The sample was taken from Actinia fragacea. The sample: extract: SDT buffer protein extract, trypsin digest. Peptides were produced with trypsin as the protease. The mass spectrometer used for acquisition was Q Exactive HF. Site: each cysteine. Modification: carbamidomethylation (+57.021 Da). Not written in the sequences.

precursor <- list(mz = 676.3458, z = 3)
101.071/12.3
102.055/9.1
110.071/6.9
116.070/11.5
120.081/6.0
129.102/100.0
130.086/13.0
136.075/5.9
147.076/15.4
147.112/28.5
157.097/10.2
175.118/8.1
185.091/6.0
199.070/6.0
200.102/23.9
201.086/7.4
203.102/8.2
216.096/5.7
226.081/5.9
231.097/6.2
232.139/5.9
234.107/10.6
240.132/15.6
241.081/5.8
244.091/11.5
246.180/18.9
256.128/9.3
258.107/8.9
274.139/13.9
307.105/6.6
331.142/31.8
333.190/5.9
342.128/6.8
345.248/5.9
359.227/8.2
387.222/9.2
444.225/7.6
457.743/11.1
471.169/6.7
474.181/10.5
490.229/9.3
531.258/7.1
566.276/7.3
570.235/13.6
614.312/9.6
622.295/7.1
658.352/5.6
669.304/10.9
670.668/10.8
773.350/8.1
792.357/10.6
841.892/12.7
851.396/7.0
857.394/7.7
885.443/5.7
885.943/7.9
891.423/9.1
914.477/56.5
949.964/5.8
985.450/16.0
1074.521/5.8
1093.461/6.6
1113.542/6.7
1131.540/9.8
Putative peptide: KENIENEQKPDEEVVVK
P(correct): 0.99
Close rivals: none
Modifications: none
Chemical formula: C86H143N23O33
Monoisotopic mass: 2026.0219 Da
Share of listed intensity explained: 54%
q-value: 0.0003
Marked peaks:
* 101.071 = Imm-Q
* 102.055 = Imm-E
* 129.102 = y1-H2O
* 130.086 = y1-NH3
* 147.112 = y1
* 240.132 = b2-H2O
* 246.180 = y2
* 342.128 = int(PDE)
* 345.248 = y3
* 457.743 = y8^2+
* 471.169 = int(PDEE)
* 570.235 = int(PDEEV)
* 614.312 = b5
* 669.304 = int(PDEEVV)
* 670.668 = p-NH3^3+
* 792.357 = b13^2+
* 841.892 = b14^2+
* 857.394 = b7
* 885.443 = y15^2+
* 885.943 = y15^2+ M+1
* 891.423 = b15^2+
* 914.477 = y8
* 949.964 = y16^2+
* 985.450 = b8
* 1113.542 = b9